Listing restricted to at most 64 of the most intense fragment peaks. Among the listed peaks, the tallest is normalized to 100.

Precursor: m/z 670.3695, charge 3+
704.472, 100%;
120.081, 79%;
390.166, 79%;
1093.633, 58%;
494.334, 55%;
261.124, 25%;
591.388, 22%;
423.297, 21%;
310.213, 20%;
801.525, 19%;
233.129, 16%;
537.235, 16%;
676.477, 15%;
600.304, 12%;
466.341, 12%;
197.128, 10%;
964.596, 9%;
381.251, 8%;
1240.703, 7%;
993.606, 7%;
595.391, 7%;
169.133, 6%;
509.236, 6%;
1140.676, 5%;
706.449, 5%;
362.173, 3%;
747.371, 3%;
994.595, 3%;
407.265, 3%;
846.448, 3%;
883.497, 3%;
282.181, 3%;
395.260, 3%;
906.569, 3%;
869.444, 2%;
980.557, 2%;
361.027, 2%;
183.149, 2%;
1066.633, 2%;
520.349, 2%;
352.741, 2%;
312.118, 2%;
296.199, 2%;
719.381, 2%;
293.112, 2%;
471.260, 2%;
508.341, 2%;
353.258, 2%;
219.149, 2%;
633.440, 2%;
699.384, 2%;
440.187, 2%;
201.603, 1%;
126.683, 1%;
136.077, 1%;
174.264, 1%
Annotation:
706.449	y6
906.569	y8
993.606	y9
1140.676	y10
869.444	b8
120.081	imm. F
136.077	imm. Y
Proposed sequence: LNEVAENVFSSLLLYGIK (60%)

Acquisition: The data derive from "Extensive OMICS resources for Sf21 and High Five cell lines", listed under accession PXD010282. The study covers Spodoptera frugiperda and Trichoplusia ni. Conditions of this sample: strain: High Five; material: cells; extract: tryptic peptides, high pH reversed-phase prefractionated; method: MaxQuant Andromeda peak list, HCD FTMS. Proteins were subjected to digestion with trypsin. These are deconvoluted peaks, so an ion of higher charge, the precursor included, can appear at its 1+ m/z.